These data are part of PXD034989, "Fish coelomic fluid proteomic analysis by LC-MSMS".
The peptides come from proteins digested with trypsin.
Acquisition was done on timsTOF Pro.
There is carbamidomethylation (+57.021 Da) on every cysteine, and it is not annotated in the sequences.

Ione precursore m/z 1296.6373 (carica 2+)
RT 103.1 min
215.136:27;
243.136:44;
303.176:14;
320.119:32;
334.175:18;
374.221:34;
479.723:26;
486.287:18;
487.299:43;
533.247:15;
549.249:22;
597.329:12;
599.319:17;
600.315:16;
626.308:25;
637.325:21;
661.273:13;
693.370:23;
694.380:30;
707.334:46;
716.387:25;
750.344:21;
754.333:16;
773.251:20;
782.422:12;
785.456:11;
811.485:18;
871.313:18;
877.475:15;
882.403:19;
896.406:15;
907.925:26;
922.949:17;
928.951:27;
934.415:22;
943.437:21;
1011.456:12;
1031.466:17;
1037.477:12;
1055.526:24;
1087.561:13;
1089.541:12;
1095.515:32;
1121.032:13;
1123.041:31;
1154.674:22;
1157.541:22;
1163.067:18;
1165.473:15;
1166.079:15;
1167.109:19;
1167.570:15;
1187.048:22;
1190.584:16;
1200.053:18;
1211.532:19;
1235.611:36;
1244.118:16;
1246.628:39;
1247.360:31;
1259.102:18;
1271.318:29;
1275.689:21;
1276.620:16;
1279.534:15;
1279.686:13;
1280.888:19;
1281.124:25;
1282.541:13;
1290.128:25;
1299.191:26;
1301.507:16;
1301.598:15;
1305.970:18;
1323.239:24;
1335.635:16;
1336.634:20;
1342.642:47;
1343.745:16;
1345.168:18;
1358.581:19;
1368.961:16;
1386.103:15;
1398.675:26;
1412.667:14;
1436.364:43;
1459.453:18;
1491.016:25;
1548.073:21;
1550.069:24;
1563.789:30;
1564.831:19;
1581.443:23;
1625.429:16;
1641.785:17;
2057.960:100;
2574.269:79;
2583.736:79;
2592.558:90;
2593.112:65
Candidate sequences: {"VYAQYEQFTVQGEATNYILAAGR": 0.90}
Modified residues: none
Elemental formula: C117H174N30O37
Explained intensity: 9%
Cleavages seen: 8 of 22
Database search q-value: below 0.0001
Neutral mass: 2591.260 Da
Stretches of unproven order: V1-A3, Q4-E6, T9-T15, N16-I18, A21-R23
Fragment annotation: 487.299 = y5, 374.221 = y4, 1563.789 = y15, 882.403 = b7, 334.175 = b3, 754.333 = b6, 877.475 = y8, 303.176 = y3, 1121.032 = y20-H2O^2, 782.422 = y15^2, 1011.456 = b8-H2O